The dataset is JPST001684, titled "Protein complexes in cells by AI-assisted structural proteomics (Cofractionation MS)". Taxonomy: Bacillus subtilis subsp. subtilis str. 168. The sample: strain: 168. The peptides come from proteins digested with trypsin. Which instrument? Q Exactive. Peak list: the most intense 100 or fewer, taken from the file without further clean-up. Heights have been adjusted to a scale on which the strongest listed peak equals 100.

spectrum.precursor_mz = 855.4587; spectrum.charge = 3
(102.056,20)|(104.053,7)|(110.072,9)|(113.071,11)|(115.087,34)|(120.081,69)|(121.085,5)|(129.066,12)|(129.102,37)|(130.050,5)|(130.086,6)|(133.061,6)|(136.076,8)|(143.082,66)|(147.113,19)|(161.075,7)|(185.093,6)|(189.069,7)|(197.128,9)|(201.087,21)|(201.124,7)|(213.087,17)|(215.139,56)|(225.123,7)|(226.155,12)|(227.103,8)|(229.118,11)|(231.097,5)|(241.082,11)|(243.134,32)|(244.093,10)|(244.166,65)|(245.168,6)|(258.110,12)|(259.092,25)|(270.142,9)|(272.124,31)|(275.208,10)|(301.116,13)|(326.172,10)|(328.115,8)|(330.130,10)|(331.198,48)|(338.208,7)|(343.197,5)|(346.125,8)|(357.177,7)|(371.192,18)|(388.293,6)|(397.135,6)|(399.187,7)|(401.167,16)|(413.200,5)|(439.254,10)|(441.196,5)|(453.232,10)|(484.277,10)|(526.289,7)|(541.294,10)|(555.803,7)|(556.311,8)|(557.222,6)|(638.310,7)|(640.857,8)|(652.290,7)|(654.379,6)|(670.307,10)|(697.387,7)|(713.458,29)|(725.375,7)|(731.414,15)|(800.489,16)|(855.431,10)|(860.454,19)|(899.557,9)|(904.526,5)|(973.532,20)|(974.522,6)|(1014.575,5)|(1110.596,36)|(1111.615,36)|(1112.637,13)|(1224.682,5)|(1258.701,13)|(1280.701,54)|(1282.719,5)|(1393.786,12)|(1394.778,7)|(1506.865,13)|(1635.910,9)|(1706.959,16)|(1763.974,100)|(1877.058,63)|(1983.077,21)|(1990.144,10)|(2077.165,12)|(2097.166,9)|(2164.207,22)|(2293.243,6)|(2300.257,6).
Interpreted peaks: 102.056 imm(E) | 110.072 imm(H) | 115.087 a2 | 120.081 imm(F) | 121.085 imm(F) iso1 | 129.066 internal GA | 129.102 y1-H2O | 130.086 y1-NH3 | 143.082 b2 | 147.113 y1 | 185.093 internal SP | 201.087 internal AE | 201.124 internal SL | 215.139 internal EL-CO | 225.123 internal EL-H2O | 226.155 y2-H2O | 231.097 internal EE-CO | 241.082 internal EE-H2O | 243.134 internal EL | 244.166 y2 | 245.168 y2 iso1 | 258.110 internal GAE | 259.092 internal EE | 272.124 b3 | 328.115 internal EES-H2O | 330.130 internal AEE | 331.198 y3 | 346.125 internal EES | 371.192 internal LGAE | 401.167 b4 | 555.803 y10^2+ | 557.222 b6-H2O | 640.857 y12^2+ | 670.307 b7-H2O | 731.414 y7 | 860.454 y8 | 973.532 y9 | 1110.596 y10 | 1280.701 y12 | 1393.786 y13 | 1394.778 y13 iso1 | 1506.865 y14 | 1635.910 y15 | 1706.959 y16 | 1763.974 y17 | 1877.058 y18 | 1990.144 y19 | 2077.165 y20 | 2164.207 y21 | 2293.243 y22
Candidate sequences:
* AAEESSLLGAELLGIHLEGPFVSPK, 99%
Mods: none; Molecular formula: C116H186N28O37; Error: +0.4 ppm; Explained intensity: 70%; Bonds covered: 19 of 24; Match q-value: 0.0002